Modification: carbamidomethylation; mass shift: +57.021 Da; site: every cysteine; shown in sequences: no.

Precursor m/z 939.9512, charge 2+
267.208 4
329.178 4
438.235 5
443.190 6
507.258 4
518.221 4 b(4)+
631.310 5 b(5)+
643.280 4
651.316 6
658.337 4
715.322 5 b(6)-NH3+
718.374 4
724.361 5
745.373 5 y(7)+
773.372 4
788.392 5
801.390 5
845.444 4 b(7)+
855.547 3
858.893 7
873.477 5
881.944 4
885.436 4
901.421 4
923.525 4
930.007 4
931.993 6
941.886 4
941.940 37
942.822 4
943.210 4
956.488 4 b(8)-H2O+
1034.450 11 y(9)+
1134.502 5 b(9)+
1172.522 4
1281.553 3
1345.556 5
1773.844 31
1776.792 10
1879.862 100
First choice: MGK(hib)DITLECISSGEPR (25%) or anything else (75%)

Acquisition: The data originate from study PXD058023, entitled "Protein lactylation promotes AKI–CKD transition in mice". Sampled organism(s): Mus musculus. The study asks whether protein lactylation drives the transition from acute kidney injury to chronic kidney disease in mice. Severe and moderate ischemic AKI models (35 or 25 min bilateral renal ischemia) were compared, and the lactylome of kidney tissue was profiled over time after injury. Conditions of this sample: material: kidney. Protein digestion was performed with trypsin. The measurements were made on timsTOF Pro. These are deconvoluted peaks, so an ion of higher charge, the precursor included, can appear at its 1+ m/z.